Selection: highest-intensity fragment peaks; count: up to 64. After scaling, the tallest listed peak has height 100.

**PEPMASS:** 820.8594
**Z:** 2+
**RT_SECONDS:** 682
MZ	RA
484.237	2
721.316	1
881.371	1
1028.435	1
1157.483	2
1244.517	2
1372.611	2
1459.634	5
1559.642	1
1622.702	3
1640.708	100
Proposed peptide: SYNRGDSTFESKSY
Match confidence: strong
Also possible: n/a
Modified residues: none
Calculated mass: 1639.7114 Da
Error: -4.4 ppm
Bond coverage: 6 of 13
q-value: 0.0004
Taxon: Homo sapiens
Precursor neutral mass: 1639.704 Da
Residues whose order the peaks leave open: S1-T8
Ion assignments: y4 at 484.237, b13-18^2 at 721.316, b8 at 881.371, b9 at 1028.435, b10 at 1157.483, b11 at 1244.517, b12 at 1372.611, b13 at 1459.634, precursor at 1640.708

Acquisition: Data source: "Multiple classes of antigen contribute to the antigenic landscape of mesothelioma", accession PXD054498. Origin (species): Homo sapiens. The study maps the HLA class I immunopeptidome of mesothelioma to find candidate vaccine antigens such as cancer-testis antigens, endogenous retrovirus peptides and modified peptides. This deposit holds four pleural effusion cell samples, one per patient with epithelioid mesothelioma, each analysed once; there is no control group. No digest: the peptides were measured without adding a protease. Which instrument? Bruker Daltonics timsTOF series.